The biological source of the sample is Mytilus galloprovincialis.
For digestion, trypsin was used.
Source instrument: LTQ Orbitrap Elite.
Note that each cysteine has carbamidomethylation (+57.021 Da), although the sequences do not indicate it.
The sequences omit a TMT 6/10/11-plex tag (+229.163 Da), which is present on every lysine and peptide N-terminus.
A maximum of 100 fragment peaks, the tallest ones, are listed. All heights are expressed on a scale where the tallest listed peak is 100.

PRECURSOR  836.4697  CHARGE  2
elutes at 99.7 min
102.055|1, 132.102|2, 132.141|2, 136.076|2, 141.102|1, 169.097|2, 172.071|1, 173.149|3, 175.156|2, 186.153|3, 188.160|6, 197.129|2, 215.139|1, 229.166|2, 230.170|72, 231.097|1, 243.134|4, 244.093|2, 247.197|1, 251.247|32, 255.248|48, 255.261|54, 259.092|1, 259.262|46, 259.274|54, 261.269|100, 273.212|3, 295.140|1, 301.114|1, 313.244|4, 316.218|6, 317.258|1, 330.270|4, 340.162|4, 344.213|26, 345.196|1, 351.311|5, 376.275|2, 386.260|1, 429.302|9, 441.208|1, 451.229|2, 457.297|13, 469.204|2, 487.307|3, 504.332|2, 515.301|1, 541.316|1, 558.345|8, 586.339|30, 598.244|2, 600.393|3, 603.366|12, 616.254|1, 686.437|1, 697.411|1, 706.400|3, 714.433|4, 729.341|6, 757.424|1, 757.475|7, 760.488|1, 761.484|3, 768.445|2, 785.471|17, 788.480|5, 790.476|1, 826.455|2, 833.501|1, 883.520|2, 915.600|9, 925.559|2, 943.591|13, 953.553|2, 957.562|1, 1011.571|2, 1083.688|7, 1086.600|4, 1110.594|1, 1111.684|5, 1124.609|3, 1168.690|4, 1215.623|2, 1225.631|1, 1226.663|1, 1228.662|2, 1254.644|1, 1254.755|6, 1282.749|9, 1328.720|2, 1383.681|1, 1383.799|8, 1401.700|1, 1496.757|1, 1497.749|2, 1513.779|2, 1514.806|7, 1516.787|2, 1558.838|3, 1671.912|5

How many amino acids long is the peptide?
Length: 11 residues.

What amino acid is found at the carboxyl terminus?
Leucine or isoleucine (L/I)

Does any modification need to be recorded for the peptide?
No modifications to list.

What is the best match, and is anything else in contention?
NLEKPAGNEEL [confident, 99%]

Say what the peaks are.
230.170: intact tag, 586.339: b3, 344.213: b1, 457.297: b2, 943.591: b4, 1282.749: b8, 915.600: a4, 429.302: a2, 558.345: a3, 1083.688: a6, 729.341: y7, 1254.755: a8, 316.218: a1, 1111.684: b6, 243.134: y2-H2O, 1086.600: y8, 706.400: b9++, 1215.623: y9, 132.102: y1, 1328.720: y10, 102.055: immonium E